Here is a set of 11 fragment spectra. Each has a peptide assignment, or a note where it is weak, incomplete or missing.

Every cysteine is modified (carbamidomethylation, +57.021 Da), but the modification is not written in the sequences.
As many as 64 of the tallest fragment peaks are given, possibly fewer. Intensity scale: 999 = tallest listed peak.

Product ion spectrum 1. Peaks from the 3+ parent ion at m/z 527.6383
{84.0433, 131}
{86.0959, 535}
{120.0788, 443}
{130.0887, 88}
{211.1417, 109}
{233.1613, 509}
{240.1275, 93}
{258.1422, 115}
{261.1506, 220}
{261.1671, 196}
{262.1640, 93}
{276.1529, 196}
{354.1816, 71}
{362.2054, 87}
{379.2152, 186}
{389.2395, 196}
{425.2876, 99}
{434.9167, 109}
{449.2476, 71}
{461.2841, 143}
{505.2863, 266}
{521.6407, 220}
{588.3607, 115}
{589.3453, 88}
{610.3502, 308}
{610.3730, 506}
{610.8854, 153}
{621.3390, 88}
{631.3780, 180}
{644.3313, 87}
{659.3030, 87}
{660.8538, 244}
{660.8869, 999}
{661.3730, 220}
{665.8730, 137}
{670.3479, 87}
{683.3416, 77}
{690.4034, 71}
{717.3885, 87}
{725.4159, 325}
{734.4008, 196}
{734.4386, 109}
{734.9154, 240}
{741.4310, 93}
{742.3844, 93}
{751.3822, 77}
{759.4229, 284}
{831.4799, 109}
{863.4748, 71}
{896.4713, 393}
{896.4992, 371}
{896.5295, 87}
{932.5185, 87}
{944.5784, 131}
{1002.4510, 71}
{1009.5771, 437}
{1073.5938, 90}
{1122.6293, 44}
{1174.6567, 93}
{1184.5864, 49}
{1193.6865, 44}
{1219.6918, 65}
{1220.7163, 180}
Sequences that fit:
* IFTPLLHQIELEK | 0.90
Modifications: none; Theoretical neutral mass: 1579.8974 Da; Backbone bonds with an ion: 9 of 12; Order taken from the database: P4-L5, I9-E10, E12-K13
Fragment ions:
* 84.0433 = Imm-E-H2O
* 86.0959 = Imm-L/I
* 120.0788 = Imm-F
* 130.0887 = y1-NH3
* 211.1417 = PL internal
* 233.1613 = a2
* 258.1422 = y2-H2O
* 276.1529 = y2
* 362.2054 = b3
* 389.2395 = y3
* 461.2841 = PLLH internal
* 505.2863 = y8++
* 521.6407 = parent-H2O+++
* 589.3453 = PLLHQ internal
* 610.3502 = y10++
* 631.3780 = y5
* 660.8869 = y11++
* 725.4159 = y12-H2O++
* 734.4008 = y12++
* 742.3844 = y6-NH3
* 759.4229 = y6
* 896.4713 = y7
* 932.5185 = b8-H2O
* 1009.5771 = y8
* 1174.6567 = b10-H2O
* 1219.6918 = y10

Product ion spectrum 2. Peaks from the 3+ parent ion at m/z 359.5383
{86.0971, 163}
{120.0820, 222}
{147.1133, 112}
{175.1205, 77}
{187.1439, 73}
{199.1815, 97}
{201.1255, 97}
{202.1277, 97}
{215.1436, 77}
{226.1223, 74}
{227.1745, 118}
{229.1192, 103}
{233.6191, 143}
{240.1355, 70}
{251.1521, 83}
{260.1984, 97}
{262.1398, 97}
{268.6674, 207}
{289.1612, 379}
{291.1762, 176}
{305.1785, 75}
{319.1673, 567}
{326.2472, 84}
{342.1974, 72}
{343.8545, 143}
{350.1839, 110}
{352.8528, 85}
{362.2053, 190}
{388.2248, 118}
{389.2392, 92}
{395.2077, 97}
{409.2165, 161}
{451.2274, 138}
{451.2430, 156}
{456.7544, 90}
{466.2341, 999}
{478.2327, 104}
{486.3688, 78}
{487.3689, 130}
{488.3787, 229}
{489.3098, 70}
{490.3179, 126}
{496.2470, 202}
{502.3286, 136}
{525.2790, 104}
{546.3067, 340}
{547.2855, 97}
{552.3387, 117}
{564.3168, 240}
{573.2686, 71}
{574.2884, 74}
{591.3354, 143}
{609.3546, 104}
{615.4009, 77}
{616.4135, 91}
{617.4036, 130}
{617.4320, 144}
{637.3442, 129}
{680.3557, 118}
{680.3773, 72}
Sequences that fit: none found

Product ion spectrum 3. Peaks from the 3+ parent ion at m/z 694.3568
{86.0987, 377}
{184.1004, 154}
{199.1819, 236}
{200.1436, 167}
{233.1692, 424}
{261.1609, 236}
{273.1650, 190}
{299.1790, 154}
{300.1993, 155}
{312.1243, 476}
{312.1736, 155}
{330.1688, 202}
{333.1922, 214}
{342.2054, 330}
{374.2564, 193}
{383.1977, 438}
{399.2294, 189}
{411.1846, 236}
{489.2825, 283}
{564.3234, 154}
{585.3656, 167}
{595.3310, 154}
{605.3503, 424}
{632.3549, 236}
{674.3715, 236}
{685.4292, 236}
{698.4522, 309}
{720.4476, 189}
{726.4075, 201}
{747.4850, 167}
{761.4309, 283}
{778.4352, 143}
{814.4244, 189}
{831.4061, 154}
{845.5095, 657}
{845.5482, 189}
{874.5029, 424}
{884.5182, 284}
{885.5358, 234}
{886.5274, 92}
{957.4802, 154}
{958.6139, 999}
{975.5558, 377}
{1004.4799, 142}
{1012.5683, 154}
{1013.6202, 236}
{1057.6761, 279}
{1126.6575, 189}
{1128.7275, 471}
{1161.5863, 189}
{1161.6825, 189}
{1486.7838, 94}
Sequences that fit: no reliable match

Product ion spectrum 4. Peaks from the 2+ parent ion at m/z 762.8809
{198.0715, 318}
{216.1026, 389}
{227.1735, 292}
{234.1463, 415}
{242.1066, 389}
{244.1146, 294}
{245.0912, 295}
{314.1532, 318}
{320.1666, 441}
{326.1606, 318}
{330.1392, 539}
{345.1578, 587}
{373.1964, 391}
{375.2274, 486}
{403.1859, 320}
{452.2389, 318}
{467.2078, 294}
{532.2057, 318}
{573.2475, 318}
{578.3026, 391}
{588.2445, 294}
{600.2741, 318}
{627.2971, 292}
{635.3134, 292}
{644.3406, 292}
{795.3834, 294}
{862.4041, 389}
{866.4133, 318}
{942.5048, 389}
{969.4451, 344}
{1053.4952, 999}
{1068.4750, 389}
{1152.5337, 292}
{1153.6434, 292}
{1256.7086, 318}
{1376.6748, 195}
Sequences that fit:
* LGMAVSSDTCRSLK | 0.35
Fragment ions:
* 373.1964 = b4
* 862.4041 = b9
* 1053.4952 = y9

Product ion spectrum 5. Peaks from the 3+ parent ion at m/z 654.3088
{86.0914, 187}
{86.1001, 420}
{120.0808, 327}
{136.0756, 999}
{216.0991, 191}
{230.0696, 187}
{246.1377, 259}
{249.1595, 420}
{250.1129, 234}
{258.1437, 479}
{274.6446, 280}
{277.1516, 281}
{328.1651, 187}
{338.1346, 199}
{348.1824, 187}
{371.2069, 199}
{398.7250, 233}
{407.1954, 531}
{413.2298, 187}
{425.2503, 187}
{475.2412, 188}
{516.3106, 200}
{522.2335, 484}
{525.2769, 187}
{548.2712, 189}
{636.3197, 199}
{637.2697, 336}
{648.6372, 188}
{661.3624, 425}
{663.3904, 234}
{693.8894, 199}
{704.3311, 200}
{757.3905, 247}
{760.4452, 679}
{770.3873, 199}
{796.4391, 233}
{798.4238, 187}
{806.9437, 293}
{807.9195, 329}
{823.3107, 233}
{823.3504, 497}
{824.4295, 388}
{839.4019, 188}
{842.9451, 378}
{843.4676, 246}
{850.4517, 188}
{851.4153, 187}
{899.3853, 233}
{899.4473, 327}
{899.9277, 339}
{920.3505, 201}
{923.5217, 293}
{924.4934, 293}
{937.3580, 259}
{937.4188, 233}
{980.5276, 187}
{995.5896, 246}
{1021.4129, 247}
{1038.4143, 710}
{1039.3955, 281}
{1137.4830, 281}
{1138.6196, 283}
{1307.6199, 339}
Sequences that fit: no confident match

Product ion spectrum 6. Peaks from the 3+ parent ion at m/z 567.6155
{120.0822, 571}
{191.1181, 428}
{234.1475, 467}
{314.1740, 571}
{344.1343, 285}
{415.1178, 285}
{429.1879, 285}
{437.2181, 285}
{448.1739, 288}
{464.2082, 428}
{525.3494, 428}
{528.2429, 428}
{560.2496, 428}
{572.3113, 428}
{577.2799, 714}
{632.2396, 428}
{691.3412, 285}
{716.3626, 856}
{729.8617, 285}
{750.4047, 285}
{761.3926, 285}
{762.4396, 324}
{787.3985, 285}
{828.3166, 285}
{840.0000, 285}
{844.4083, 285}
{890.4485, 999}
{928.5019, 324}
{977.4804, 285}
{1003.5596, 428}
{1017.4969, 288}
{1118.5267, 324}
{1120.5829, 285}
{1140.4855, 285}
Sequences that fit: unassigned

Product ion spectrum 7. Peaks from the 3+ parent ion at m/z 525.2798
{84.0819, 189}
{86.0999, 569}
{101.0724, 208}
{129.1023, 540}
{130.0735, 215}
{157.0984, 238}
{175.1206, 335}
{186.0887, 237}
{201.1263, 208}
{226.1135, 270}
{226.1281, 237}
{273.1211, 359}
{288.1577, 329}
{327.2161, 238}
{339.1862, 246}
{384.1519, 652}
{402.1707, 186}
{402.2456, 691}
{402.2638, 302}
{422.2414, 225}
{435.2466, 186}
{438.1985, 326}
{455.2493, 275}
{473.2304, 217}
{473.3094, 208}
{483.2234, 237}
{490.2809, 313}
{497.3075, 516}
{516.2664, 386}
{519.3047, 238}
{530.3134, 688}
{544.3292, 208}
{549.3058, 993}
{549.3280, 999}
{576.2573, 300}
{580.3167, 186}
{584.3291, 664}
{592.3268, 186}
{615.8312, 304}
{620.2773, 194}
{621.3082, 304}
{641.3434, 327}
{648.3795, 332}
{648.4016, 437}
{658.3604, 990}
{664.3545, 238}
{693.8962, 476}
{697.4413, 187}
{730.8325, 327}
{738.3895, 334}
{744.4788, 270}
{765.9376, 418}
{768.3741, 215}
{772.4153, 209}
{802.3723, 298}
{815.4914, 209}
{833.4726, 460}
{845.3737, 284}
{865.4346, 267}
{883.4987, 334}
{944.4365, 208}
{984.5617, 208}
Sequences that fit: no confident match

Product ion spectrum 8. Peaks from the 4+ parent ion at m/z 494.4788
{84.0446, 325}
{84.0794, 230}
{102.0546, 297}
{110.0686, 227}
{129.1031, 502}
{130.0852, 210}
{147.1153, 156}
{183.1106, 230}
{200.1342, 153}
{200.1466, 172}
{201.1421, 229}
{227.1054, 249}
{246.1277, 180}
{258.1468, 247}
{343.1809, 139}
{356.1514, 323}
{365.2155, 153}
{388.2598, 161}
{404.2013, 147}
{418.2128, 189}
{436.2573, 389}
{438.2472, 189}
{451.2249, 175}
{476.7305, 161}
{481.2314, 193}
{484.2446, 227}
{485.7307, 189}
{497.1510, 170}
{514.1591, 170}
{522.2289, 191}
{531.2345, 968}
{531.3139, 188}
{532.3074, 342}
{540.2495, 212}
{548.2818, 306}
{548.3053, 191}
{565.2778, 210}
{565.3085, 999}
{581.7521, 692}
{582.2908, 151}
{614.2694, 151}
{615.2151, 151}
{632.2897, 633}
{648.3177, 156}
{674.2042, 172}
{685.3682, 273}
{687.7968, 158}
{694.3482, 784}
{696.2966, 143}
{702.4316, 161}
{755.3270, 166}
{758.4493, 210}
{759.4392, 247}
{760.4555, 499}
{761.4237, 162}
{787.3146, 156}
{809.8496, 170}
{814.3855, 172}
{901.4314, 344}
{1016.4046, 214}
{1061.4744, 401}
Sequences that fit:
* EVKPEETTCSEHCLQK | 0.99
Modifications: only the fixed ones; Theoretical neutral mass: 1973.8823 Da; Backbone bonds with an ion: 10 of 15; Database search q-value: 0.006; Organism: Homo sapiens; Order taken from the database: E1-K3, P4-E6, L14-Q15
Fragment ions:
* 84.0446 = Imm-E-H2O
* 102.0546 = a1
* 110.0686 = Imm-H
* 129.1031 = y1-H2O
* 130.0852 = y1-NH3
* 147.1153 = y1
* 227.1054 = PE internal
* 258.1468 = y2-NH3
* 343.1809 = y5++
* 356.1514 = PEE internal
* 388.2598 = y3
* 436.2573 = b4-H2O
* 451.2249 = y7++
* 484.2446 = KPEE internal
* 522.2289 = y8-H2O++
* 531.2345 = y8++
* 548.2818 = y4
* 565.3085 = b5-H2O
* 581.7521 = y9++
* 632.2897 = y10++
* 687.7968 = y11-H2O++
* 694.3482 = b6-H2O
* 809.8496 = y13++
* 814.3855 = y6
* 901.4314 = y7
* 1061.4744 = y8

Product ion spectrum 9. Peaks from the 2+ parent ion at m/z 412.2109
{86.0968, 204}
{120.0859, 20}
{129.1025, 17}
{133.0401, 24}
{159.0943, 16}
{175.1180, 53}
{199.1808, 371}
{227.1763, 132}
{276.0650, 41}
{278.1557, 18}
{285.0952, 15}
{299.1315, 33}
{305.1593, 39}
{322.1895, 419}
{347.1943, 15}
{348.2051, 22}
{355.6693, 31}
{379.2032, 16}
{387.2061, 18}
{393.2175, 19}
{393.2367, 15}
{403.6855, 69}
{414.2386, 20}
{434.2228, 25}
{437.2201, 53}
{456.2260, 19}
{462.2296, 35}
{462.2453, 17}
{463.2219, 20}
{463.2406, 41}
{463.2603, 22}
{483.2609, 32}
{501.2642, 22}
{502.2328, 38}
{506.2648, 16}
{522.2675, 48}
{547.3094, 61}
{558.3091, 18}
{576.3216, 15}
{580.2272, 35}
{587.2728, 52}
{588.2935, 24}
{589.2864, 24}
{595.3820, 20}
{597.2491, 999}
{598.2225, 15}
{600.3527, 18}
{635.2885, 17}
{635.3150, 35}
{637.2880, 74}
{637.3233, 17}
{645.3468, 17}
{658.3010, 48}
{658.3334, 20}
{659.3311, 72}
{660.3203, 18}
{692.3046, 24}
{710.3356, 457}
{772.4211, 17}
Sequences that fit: unknown

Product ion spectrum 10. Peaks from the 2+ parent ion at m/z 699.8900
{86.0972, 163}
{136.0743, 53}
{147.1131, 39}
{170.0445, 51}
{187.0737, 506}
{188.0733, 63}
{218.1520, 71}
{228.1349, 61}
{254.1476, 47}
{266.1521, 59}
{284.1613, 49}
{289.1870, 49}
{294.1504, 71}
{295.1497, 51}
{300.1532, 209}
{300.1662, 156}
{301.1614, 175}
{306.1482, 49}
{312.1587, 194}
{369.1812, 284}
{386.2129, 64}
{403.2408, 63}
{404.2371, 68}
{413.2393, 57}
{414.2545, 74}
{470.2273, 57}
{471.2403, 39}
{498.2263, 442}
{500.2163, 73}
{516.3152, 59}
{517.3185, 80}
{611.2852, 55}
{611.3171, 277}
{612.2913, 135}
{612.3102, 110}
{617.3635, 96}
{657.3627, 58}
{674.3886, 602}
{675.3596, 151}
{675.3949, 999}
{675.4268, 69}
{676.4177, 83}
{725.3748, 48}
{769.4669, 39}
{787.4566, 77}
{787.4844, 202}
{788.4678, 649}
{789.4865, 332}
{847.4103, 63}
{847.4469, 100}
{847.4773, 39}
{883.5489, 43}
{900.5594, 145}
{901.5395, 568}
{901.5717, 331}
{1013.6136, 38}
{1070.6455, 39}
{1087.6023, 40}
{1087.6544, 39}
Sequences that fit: no peptide assigned

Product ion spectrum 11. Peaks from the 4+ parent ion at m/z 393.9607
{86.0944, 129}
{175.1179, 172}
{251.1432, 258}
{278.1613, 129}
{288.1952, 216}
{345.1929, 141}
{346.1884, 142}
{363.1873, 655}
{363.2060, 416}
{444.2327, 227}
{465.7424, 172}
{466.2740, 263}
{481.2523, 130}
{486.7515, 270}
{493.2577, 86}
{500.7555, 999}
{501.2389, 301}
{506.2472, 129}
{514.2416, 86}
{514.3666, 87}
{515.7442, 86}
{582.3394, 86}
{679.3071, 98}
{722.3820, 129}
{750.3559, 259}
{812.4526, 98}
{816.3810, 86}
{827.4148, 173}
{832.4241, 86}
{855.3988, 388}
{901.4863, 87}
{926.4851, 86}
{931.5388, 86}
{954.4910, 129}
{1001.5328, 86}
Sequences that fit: not identified

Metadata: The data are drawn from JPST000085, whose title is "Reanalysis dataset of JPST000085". The sample is from Homo sapiens. Proteolysis: trypsin. Run on TripleTOF 5600.